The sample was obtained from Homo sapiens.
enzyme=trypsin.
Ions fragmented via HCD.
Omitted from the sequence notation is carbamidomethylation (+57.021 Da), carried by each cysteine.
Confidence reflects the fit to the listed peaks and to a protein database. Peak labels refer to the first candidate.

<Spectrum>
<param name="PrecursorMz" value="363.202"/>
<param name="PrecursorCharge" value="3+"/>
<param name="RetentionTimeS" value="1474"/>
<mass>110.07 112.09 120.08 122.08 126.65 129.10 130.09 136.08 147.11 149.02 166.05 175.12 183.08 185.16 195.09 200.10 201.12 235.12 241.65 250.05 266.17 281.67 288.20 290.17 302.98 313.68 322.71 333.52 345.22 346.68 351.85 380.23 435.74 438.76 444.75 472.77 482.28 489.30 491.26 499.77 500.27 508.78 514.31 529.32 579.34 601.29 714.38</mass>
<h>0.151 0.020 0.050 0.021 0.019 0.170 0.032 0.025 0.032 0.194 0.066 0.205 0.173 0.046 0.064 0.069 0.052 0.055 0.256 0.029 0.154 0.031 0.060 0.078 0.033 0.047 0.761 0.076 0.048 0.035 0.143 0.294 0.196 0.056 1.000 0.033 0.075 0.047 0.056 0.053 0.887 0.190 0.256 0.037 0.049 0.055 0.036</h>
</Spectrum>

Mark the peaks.
112.09	R-NH3 immonium
175.12	y1
183.08	b2-NH3
200.10	b2
201.12	internal-IS
266.17	y4²⁺
288.20	y2
322.71	y5²⁺
380.23	y6²⁺
435.74	y7-H2O²⁺
444.75	y7²⁺
499.77	y8-H2O²⁺
500.27	y8-NH3²⁺
508.78	y8²⁺
514.31	y4-NH3

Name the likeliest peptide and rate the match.
AQEDISRLR (0.99)

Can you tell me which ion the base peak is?
It is y7²⁺ at m/z 444.75: the last 7 residues (EDISRLR), charge 2+.

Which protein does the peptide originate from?
E3 ubiquitin-protein ligase BRE1A (RNF20, Q5VTR2), residues 882 to 890 (not unique: other genes encoding it, 1).

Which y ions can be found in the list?
y1, y2, y4, y5, y6, y7 and y8.